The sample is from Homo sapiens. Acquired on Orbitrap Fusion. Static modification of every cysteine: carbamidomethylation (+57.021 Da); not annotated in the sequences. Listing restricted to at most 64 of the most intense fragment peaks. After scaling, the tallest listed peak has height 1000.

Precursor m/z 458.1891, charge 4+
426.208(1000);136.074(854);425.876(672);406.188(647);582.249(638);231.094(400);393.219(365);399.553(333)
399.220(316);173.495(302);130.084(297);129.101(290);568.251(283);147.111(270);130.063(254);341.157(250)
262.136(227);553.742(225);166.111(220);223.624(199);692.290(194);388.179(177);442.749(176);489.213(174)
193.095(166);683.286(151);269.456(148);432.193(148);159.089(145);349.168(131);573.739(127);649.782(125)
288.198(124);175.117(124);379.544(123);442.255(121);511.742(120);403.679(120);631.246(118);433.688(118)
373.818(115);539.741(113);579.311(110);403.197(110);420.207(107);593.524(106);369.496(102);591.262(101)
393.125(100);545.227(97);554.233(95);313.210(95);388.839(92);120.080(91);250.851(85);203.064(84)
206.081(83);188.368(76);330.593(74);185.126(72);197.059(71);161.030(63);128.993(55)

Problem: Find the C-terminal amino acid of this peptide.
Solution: K = lysine.

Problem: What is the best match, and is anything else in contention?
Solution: HGRDS(+79.97)RDGWGGYGSDK
Estimated confidence: firm

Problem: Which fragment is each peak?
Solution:
- Y immonium, 136.074
- y4, 406.188
- b11-H3PO4(2+), 582.249
- y1-NH3, 130.084
- y1-H2O, 129.101
- y1, 147.111
- y2, 262.136
- b10-H3PO4(2+), 553.742
- b13-H3PO4(2+), 692.290
- y4-H2O, 388.179
- y7, 683.286
- b8-H3PO4(2+), 432.193
- W immonium, 159.089
- y3, 349.168
- b7-H3PO4(2+), 403.679
- b11(2+), 631.246
- precursor-H3PO4(4+), 433.688

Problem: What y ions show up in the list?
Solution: y1, y2, y3, y4 and y7.

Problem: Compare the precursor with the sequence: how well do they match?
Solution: Calc. m/z 458.1892, error -0.3 ppm.